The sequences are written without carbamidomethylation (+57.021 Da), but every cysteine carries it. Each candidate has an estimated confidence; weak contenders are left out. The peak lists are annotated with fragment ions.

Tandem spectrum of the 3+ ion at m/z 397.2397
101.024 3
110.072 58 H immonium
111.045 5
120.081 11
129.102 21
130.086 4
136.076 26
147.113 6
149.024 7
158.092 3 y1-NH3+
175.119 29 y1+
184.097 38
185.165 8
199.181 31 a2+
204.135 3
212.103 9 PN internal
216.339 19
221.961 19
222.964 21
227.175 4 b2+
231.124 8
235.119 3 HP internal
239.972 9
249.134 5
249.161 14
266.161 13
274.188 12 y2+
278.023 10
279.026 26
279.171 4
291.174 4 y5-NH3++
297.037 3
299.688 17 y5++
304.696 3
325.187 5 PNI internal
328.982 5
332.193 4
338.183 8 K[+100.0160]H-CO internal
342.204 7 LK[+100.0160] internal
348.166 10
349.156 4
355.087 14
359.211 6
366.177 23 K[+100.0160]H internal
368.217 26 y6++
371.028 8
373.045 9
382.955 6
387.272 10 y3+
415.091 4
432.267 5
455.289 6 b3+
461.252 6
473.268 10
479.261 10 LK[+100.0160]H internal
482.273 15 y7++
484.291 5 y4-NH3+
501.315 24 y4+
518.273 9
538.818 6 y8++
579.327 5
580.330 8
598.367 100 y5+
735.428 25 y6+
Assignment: LLK[+100.0160]HPNIVR (near certain, 99%)
Intensity explained: 52%; Backbone bonds with an ion: 8 of 8; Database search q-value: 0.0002

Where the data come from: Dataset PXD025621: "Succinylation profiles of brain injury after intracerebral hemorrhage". Sample organism: Mus musculus. Sample details: strain: C57BL/6; material: brain tissue; treatment: sham (saline injection); time: 3 days after surgery; extract: succinyllysine-enriched peptides. The protein sample was treated with trypsin for digestion. The fragmentation method was HCD, and the measurements were made on Q Exactive HF.